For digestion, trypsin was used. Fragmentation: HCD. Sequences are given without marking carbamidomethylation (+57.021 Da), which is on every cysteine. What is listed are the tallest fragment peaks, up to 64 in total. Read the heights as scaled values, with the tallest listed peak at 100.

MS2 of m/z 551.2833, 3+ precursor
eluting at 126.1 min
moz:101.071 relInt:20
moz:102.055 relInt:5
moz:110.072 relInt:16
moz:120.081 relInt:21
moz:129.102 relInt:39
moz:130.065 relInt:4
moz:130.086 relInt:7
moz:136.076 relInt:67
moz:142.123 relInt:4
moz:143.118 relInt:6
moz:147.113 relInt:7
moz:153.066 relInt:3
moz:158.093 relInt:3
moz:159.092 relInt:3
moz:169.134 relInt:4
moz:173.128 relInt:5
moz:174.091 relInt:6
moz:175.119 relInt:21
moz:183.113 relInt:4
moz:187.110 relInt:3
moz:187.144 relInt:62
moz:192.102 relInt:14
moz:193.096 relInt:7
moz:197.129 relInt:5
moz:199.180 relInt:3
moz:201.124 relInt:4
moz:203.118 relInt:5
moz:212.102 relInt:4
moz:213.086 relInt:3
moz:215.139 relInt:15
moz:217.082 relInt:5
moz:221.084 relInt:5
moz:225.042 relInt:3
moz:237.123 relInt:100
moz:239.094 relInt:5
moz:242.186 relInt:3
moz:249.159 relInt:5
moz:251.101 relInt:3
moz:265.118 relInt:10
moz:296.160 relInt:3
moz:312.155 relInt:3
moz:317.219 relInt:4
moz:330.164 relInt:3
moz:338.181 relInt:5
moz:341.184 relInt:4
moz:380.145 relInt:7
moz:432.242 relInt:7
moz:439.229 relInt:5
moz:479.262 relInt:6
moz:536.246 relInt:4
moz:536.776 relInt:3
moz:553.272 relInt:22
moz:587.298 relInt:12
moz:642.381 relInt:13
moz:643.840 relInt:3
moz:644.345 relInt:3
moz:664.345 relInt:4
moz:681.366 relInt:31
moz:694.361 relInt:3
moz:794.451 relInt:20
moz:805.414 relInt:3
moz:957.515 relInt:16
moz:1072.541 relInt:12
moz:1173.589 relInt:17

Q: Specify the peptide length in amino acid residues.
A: Number of residues: 13.

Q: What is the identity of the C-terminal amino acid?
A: Arginine [R].

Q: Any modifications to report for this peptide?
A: No.

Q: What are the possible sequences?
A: TYTLTDYLKNTYR 0.99

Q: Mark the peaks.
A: 136.076 immonium Y, 158.093 y1-NH3, 175.119 y1, 187.144 internal-TL-CO, 197.129 internal-TL-H2O, 215.139 internal-TL, 217.082 internal-TD, 237.123 a2, 242.186 internal-LK, 265.118 b2, 312.155 internal-LTD-H2O, 330.164 internal-LTD, 338.181 y2, 341.184 y5^2+, 380.145 internal-TDY, 439.229 y3, 479.262 y7^2+, 536.246 y4-NH3, 536.776 y8^2+, 553.272 y4, 587.298 y9^2+, 643.840 y10^2+, 644.345 y10^2+ M+1, 664.345 y5-NH3, 681.366 y5, 694.361 y11^2+, 794.451 y6, 957.515 y7, 1072.541 y8, 1173.589 y9